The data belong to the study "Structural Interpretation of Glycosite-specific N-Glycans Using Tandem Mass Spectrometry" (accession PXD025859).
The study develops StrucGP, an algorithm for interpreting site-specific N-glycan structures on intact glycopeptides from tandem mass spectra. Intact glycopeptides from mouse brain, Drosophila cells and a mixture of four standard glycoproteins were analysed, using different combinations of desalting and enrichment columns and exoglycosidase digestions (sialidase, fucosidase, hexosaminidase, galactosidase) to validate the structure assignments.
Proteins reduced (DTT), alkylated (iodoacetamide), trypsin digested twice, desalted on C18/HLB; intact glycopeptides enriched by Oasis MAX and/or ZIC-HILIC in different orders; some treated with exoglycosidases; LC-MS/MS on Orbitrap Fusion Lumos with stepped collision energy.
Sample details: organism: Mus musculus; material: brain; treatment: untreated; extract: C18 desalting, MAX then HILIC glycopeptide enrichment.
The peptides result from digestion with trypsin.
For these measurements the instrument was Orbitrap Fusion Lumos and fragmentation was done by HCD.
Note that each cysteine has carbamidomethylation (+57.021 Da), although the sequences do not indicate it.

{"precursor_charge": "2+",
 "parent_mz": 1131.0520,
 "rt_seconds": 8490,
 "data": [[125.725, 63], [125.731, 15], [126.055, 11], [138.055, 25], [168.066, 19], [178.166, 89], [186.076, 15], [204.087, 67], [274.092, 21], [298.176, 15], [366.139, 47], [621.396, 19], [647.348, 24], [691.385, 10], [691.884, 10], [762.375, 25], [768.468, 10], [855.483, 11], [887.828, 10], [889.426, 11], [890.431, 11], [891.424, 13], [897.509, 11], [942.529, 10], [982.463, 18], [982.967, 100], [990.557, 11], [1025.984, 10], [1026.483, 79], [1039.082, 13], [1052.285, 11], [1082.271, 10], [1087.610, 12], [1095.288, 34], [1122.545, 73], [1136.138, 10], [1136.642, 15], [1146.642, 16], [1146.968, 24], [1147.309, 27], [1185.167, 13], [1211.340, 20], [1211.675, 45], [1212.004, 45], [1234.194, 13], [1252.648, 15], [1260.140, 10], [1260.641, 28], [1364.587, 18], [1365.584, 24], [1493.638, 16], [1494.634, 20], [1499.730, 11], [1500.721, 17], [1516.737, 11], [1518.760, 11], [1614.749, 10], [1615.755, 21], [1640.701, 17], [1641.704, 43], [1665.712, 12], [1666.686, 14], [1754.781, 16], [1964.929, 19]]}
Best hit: SKMQASQQRPAASQDEKQSR (prob. 0.90)
Calculated mass: 2260.0978 Da; Precursor error: -3.7 ppm; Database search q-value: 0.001; Observed mass: 2260.089 Da; Stretches of unproven order: S1-Q7, R9-S13, E16-R20
Fragment annotation:
m/z 647.348: y5
m/z 762.375: y6
m/z 889.426: b8
m/z 890.431: y7
m/z 1122.545: precursor-NH3²⁺
m/z 1499.730: b14
m/z 1500.721: y13
m/z 1614.749: b15